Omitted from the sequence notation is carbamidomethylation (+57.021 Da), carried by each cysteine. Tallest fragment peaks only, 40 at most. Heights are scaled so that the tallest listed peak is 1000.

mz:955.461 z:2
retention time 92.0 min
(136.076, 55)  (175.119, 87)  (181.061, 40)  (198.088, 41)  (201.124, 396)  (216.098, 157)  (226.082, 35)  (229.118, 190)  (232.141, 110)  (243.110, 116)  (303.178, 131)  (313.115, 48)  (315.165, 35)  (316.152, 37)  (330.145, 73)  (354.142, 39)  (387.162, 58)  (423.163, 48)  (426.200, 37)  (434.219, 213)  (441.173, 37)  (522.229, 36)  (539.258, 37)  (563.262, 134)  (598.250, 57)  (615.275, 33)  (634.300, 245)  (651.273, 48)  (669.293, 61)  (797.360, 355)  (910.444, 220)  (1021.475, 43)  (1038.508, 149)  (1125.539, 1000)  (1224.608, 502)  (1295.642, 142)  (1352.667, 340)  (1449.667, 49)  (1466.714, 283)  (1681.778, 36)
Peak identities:
Imm-Y 136.076
y1 175.119
internal-SQ-H2O 198.088
a2 201.124
internal-SQ 216.098
b2 229.118
y2 232.141
internal-QN 243.110
y3 303.178
internal-VSQ 315.165
b3 316.152
internal-SQN 330.145
internal-SQNG 387.162
b4-H2O 426.200
y4 434.219
y5 563.262
b6-NH3 598.250
b6 615.275
y6 634.300
y7 797.360
y8 910.444
y9-NH3 1021.475
y9 1038.508
y10 1125.539
y11 1224.608
y12 1295.642
y13 1352.667
y14 1466.714
Candidate sequences:
#1 DISQNGAVSQLYAEMAGR	0.99
Share of listed intensity explained: 91% | Cleavages seen: 16 of 17 | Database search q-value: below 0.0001 | Protein match: 60S ribosomal protein L18a (BN1205_072060, B9PLQ2)

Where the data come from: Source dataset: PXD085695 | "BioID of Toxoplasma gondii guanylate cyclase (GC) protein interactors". Sample source (organism): Toxoplasma gondii RH. Conditions of this sample: strain: RH; material: tachyzoites (purified from human foreskin fibroblasts); treatment: biotin 160 µM; time: 18 h; medium: D10 medium on human foreskin fibroblasts; extract: streptavidin pull-down of biotinylated proteins, on-bead trypsin digest. Digest: trypsin. Instrument | Q Exactive.